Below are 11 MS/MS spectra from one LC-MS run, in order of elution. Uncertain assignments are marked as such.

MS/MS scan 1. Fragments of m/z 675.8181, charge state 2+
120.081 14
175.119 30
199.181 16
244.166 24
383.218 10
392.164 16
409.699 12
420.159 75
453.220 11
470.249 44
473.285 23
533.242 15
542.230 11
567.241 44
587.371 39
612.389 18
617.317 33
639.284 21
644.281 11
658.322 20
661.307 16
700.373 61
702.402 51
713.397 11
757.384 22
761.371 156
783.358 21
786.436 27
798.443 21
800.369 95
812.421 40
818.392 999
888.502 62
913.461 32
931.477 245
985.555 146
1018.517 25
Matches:
1) C(pyrocam)YLIGSGFSAHR: likely
Annotation:
mz,ion
175.119,y1
383.218,y3
470.249,y4
617.317,y5
761.371,y7
818.392,y8
409.699,y8 2+
931.477,y9
420.159,b3
533.242,b4
453.220,y4-NH3
913.461,y9-H2O
392.164,a3
120.081,imm F

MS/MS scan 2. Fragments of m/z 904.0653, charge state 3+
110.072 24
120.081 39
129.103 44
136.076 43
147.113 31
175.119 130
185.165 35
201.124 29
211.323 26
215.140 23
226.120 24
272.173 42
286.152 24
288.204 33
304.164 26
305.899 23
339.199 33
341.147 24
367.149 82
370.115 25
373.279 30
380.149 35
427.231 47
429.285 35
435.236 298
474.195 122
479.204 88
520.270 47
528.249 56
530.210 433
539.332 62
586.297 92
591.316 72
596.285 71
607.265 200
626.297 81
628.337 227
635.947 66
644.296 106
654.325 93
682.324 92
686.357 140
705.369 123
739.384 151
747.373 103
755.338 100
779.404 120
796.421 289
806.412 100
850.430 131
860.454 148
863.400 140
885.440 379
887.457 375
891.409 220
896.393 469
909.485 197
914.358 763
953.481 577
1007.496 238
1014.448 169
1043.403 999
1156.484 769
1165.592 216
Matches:
1) EVM(ox)LHPEGPLGDC(cam)TLEC(cam)FQC(cam)GSR selected as M+2: very likely
Residues whose order the peaks leave open: E1-H5, P6-T14, C17-F18, C20-S22
Annotation:
mz,ion
175.119,y1
479.204,y4
607.265,y5
914.358,y7
1043.403,y8
1156.484,y9
626.297,b5
891.409,b8-H2O
201.124,a2
110.072,imm H
120.081,imm F

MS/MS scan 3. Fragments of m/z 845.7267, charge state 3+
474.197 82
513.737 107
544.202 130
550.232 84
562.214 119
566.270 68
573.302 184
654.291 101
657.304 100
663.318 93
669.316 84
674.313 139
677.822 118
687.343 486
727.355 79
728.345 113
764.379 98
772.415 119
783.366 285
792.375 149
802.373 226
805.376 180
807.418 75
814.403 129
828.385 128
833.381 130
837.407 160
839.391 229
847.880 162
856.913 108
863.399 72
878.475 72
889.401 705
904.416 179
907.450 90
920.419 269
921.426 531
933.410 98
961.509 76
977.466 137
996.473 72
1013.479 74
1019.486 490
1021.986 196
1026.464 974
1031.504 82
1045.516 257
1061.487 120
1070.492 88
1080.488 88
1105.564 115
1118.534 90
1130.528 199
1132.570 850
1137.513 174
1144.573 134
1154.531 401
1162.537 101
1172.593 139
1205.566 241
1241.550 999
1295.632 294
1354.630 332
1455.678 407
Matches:
1) QTFDSIMQQTLSQHSDNPTEAR selected as M+1: near certain
Residues whose order the peaks leave open: Q1-D4, S5-Q8, P18-T19, E20-R22
Annotation:
mz,ion
573.302,y5
687.343,y6
802.373,y7
889.401,y8
1026.464,y9
513.737,y9 2+
1154.531,y10
1241.550,y11
1354.630,y12
677.822,y12 2+
1455.678,y13
728.345,y13 2+
792.375,y14 2+
1021.986,y18 2+
1080.488,b19 2+
1137.513,y10-NH3
669.316,y12-NH3 2+
783.366,y14-H2O 2+
847.880,y15-NH3 2+
1013.479,y18-NH3 2+
1070.492,y19-H2O 2+
474.197,b4-H2O
562.214,b5-NH3
674.313,b6-H2O
933.410,b8-H2O
1061.487,b9-H2O
1162.537,b10-H2O
839.391,parent-H2O 3+

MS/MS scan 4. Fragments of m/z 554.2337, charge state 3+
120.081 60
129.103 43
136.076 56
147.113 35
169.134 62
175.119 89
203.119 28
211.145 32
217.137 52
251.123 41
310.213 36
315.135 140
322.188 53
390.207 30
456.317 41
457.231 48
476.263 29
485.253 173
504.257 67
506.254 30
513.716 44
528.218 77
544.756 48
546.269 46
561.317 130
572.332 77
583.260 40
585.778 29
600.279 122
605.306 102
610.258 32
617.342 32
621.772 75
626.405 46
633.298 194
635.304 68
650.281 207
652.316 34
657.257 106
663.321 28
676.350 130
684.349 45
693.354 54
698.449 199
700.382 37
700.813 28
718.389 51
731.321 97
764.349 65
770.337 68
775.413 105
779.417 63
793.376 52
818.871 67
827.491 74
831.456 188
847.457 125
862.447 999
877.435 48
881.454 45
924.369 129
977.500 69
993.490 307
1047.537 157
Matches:
1) ARFEELC(cam)MDYFR and an aluminium ion in place of three protons (+23.958 Da), position not fixed by the fragments: very likely
Annotation:
mz,ion
175.119,y1
322.188,y2
485.253,y3
600.279,y4
731.321,y5
528.218,b4
657.257,b5
770.337,b6
583.260,y4-NH3
120.081,imm F
136.076,imm Y

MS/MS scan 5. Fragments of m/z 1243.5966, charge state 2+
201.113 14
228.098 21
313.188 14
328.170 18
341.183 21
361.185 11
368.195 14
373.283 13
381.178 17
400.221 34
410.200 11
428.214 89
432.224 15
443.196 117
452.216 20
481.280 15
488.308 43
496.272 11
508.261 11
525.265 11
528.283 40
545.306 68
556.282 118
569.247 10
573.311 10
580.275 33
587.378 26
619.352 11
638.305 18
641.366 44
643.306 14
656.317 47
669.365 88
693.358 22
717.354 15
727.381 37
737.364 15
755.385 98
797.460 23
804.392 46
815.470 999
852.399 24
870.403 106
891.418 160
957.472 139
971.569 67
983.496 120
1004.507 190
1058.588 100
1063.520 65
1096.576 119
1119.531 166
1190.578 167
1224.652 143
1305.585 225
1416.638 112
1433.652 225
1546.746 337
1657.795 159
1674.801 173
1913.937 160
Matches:
1) GTSLPDPAAQLQDADLSSGDLAADR selected as M+2: near certain
Residues whose order the peaks leave open: G1-L4, P5-D6, P7-A9, G19-D20, A23-R25
Annotation:
mz,ion
361.185,y3
432.224,y4
545.306,y5
717.354,y7
804.392,y8
891.418,y9
1004.507,y10
1119.531,y11
1190.578,y12
1305.585,y13
1433.652,y14
1546.746,y15
1674.801,y16
1913.937,y19
957.472,y19 2+
1063.520,y21 2+
528.283,y5-NH3
643.306,y6-NH3
1416.638,y14-NH3
1657.795,y16-NH3
228.098,b3-H2O
341.183,b4-H2O
313.188,internal AQL
368.195,internal PAAQ
381.178,internal PDPA
428.214,internal LQDA
452.216,internal PDPAA
481.280,internal PAAQL
580.275,internal PDPAAQ

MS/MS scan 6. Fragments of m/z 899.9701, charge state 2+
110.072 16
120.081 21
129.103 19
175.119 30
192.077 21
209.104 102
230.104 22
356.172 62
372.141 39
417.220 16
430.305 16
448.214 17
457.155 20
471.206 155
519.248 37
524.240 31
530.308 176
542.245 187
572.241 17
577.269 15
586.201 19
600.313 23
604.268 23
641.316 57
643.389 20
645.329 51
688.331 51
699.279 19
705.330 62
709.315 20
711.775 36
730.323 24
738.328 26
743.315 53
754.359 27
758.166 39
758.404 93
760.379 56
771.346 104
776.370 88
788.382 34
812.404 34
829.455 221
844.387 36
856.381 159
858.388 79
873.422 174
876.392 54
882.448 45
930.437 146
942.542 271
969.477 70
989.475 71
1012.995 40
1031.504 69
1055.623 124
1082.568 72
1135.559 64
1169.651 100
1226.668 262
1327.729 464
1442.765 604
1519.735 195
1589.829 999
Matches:
1) AHFDTGNLLALDLQNR selected as M+1: near certain
Residues whose order the peaks leave open: A1-H2, Q14-N15
Annotation:
mz,ion
175.119,y1
417.220,y3
530.308,y4
645.329,y5
758.404,y6
829.455,y7
942.542,y8
1055.623,y9
1169.651,y10
1226.668,y11
1327.729,y12
1442.765,y13
1589.829,y14
209.104,b2
356.172,b3
471.206,b4
572.241,b5
743.315,b7
856.381,b8
969.477,b9
812.404,b15 2+
110.072,imm H
120.081,imm F

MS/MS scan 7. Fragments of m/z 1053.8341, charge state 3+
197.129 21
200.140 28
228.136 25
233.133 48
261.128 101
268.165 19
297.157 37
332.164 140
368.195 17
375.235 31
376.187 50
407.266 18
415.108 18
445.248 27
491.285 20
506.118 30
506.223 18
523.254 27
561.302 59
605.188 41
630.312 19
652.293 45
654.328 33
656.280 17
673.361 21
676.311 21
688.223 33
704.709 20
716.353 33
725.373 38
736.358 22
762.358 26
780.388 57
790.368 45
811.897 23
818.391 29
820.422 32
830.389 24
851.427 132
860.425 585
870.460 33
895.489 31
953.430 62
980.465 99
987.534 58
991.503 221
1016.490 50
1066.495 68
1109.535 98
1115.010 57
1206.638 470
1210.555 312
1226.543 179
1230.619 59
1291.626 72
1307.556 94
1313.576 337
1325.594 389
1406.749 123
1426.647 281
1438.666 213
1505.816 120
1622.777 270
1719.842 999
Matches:
1) M(ox)LALFDLIDTNQDNTIDTEEAKEW(diox)SAK: long shot
Annotation:
mz,ion
523.254,y4
652.293,y5
780.388,y6
851.427,y7
980.465,y8
1210.555,y10
1325.594,y11
1438.666,y12
261.128,b2
332.164,b3
445.248,b4
820.422,b7
200.140,y2-H2O
506.223,y4-NH3
1307.556,y11-H2O
818.391,y14-H2O 2+
197.129,b2-CH4SO
268.165,b3-CH4SO
233.133,a2
376.187,internal LFD

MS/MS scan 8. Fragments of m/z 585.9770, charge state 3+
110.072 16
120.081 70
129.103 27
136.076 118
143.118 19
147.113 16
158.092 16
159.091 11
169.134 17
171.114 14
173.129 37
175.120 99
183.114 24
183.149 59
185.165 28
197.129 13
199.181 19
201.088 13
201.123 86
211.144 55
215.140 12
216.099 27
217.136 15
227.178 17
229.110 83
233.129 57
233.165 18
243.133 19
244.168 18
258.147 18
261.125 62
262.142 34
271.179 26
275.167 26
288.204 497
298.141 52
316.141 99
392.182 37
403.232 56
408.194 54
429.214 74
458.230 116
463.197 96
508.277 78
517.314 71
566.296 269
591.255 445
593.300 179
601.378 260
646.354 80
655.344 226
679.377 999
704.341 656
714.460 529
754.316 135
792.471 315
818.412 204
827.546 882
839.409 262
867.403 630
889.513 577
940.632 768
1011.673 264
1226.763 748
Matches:
1) IPW(diox)FQYPIIYDIR: very likely
Error: +3.4 ppm
Residues whose order the peaks leave open: I1-P2, F4-Q5
Annotation:
mz,ion
175.120,y1
288.204,y2
403.232,y3
566.296,y4
679.377,y5
792.471,y6
889.513,y7
211.144,b2
429.214,b3
704.341,b5
867.403,b6
158.092,y1-NH3
271.179,y2-NH3
655.344,y10-H2O 2+
183.149,a2
839.409,a6
199.181,internal II-CO
227.178,internal II
233.129,internal YP-CO
261.125,internal YP
392.182,internal IYD
463.197,internal PW(diox)F
591.255,internal PW(diox)FQ
754.316,internal PW(diox)FQY
120.081,imm F
136.076,imm Y
159.091,imm W

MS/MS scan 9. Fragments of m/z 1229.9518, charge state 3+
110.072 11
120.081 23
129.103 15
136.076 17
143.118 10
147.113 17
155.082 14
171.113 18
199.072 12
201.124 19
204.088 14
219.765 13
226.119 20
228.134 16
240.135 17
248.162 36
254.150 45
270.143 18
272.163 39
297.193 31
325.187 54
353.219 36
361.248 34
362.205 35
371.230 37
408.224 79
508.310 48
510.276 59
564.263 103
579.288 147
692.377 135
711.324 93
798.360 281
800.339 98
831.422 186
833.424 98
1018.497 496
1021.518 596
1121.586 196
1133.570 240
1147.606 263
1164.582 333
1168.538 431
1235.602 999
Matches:
1) NHVEVIGTQGEAPGAVTVVESVEDVEQLSFSDSQK selected as M+3: very likely
Residues whose order the peaks leave open: N1-V5, G7-E11, P13-V25, E26-L28, S31-D32, S33-Q34
Annotation:
mz,ion
147.113,y1
362.205,y3
564.263,y5
711.324,y6
798.360,y7
1168.538,y10
579.288,b5
692.377,b6
1164.582,b11
1235.602,b12
129.103,y1-H2O
833.424,b8-NH3
1018.497,b10-NH3
143.118,internal IG-CO
155.082,internal PG
171.113,internal IG
201.124,internal VT
226.119,internal APG
228.134,internal GAV
254.150,internal IGT-H2O
272.163,internal IGT
325.187,internal PGAV
371.230,internal VIGT
110.072,imm H
120.081,imm F

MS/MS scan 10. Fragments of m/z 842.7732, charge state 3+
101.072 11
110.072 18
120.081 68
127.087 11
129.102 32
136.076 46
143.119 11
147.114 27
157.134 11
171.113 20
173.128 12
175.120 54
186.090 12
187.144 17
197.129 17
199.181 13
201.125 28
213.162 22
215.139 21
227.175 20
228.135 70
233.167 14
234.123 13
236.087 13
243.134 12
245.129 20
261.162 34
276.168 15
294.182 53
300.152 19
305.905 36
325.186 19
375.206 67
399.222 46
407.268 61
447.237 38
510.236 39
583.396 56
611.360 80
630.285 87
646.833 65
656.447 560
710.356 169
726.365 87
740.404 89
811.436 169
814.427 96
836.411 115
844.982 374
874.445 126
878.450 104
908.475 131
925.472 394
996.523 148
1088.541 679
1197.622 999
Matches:
1) INFLISHTVGDIQYNAEGFLFK: near certain
Error: +0.9 ppm
Residues whose order the peaks leave open: I1-N2, L4-D11, I12-Q13, G18-F19
Annotation:
mz,ion
147.114,y1
294.182,y2
407.268,y3
611.360,y5
740.404,y6
811.436,y7
925.472,y8
1088.541,y9
228.135,b2
375.206,b3
1197.622,b11
129.102,y1-H2O
173.128,internal IS-CO
186.090,internal NA
199.181,internal LI-CO
201.125,internal IS
227.175,internal LI
233.167,internal FL-CO
261.162,internal FL
101.072,imm Q
110.072,imm H
120.081,imm F
136.076,imm Y

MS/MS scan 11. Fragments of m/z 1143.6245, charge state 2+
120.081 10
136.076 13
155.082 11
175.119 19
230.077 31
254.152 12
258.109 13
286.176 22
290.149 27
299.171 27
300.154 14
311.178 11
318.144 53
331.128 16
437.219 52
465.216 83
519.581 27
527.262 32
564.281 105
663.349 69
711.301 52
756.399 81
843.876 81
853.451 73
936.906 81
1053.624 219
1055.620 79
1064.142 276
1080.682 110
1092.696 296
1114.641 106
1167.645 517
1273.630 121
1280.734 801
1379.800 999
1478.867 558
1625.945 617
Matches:
1) DNIPGYFVVINAILAAYYIR selected as M+1: very likely
Residues whose order the peaks leave open: D1-N2, I3-Y6, A12-L14, A15-I19
Annotation:
mz,ion
175.119,y1
756.399,y6
1053.624,y9
1167.645,y10
1280.734,y11
1379.800,y12
1478.867,y13
1625.945,y14
230.077,b2
155.082,internal PG
299.171,internal INA
318.144,internal PGY
465.216,internal PGYF
564.281,internal PGYFV
663.349,internal PGYFVV
120.081,imm F
136.076,imm Y

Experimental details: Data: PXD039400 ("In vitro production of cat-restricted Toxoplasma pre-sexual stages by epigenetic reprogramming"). Organisms in this study: Homo sapiens and Toxoplasma gondii RH. The study tests whether the transcription factors AP2XII-1 and AP2XI-2 repress merozoite genes in Toxoplasma tachyzoites. Human fibroblasts were infected with an RH strain in which both factors carry auxin-inducible degrons. The cells were treated with indole-3-acetic acid for 24, 32 or 48 h or mock-treated, and whole-proteome changes were measured in three biological replicates per condition. Recorded for this sample: strain: RH AP2XII-1 mAID / AP2XI-2 mAID; material: infected human foreskin fibroblast cells; genotype: AP2XII-1 and AP2XI-2 conditional double knockdown (auxin-inducible degron); treatment: indole-3-acetic acid (AP2 depletion); time: 48 h; medium: DMEM with 10% fetal bovine serum. Proteins were digested with trypsin. For these measurements the instrument was Q Exactive HF.